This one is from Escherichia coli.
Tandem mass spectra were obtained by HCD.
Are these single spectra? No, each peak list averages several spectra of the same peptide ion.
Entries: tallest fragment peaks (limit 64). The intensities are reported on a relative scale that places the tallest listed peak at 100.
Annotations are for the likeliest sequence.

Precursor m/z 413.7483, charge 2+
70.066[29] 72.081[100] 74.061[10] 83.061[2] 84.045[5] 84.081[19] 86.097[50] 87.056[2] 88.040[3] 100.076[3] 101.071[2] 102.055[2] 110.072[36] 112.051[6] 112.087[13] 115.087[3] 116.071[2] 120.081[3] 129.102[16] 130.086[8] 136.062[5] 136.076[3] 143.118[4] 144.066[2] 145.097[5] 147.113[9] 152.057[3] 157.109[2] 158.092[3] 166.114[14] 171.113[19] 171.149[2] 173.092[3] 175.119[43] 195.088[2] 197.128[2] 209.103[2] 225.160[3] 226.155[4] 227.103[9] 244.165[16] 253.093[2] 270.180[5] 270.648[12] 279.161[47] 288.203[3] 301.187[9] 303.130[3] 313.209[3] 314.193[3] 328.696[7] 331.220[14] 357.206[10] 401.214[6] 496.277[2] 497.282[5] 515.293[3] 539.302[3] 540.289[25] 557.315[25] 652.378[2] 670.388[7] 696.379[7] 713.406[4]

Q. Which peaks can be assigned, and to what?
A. 175.12 = y_1, 331.22 = y_2, 557.32 = y_4, 279.16 = y_4^2, 328.70 = y_5^2, 713.41 = y_6, 357.21 = y_6^2, 171.11 = b_2, 270.18 = b_3, 496.28 = b_5, 652.38 = b_6, 157.11 = y_1-H2O, 158.09 = y_1-NH3, 313.21 = y_2-H2O, 314.19 = y_2-NH3, 539.30 = y_4-H2O, 540.29 = y_4-NH3, 270.65 = y_4-NH3^2, 696.38 = y_6-NH3, 143.12 = a_2, 197.13 = int(VP), 227.10 = int(PE), 70.07 = Imm-P, 72.08 = Imm-V, 84.05 = Imm-E-H2O, 86.10 = Imm-L/I, 102.06 = Imm-E, 112.09 = Imm-R-NH3

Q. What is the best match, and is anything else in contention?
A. LGVPERR
Probability correct: 98%

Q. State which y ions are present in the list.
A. y1, y2, y4, y5 and y6.

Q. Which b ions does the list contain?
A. b2, b3, b5 and b6.

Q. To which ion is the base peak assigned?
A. m/z 72.081 is due to Imm-V, that is, the immonium ion of valine.

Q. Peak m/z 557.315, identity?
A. The peak at m/z 557.315 comes from y_4, that is, the last 4 residues (PERR), charge 1+.